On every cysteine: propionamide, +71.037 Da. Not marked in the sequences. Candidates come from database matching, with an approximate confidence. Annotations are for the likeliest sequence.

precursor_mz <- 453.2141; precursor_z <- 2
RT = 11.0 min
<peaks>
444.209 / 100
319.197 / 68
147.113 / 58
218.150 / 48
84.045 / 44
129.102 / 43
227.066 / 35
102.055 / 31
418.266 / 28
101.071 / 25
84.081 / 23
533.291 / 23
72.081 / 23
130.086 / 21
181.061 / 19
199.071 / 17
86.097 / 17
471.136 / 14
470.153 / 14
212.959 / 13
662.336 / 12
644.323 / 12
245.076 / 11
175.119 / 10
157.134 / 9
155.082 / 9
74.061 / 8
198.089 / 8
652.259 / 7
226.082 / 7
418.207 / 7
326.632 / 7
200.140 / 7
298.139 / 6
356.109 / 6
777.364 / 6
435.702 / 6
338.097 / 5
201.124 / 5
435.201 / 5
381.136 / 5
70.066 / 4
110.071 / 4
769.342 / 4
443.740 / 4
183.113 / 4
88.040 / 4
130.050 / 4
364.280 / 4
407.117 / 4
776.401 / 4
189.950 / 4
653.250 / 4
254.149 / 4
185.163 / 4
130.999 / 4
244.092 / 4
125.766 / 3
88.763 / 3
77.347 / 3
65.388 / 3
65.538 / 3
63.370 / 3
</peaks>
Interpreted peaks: [(147.113, "y1 +K"), (218.150, "y2 +A"), (319.197, "y3 +T"), (418.266, "y4 +V"), (533.291, "y5 +D"), (662.336, "y6 +E"), (777.364, "y7 +D"), (244.092, "b2 +QD"), (129.102, "y1-H2O"), (130.086, "y1-NH3"), (200.140, "y2-H2O"), (201.124, "y2-NH3"), (644.323, "y6-H2O"), (226.082, "b2-H2O"), (227.066, "b2-NH3"), (356.109, "b3-NH3"), (470.153, "b4-H2O"), (471.136, "b4-NH3"), (101.071, "a1"), (444.209, "prec-H2O^2+"), (245.076, "int. DE"), (72.081, "V immonium"), (74.061, "T immonium"), (84.045, "E-H2O immonium"), (84.081, "K-NH3 immonium"), (88.040, "D immonium"), (102.055, "E immonium")]
Top candidate: QDEDVTAK - 99%
Elemental formula: C36H60N10O17 | Precursor mass error: -0.2 ppm | Share of listed intensity explained: 75% | Precursor neutral mass: 904.414 Da | Residues whose order the peaks leave open: none

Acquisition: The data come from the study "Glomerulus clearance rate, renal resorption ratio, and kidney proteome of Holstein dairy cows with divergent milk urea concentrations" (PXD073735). Sample species: Bos taurus. Sample conditions: strain: German Holstein; material: kidney cortex and medulla; medium: total mixed ration, 15% crude protein. Enzyme: trypsin. Which instrument? Q Exactive HF.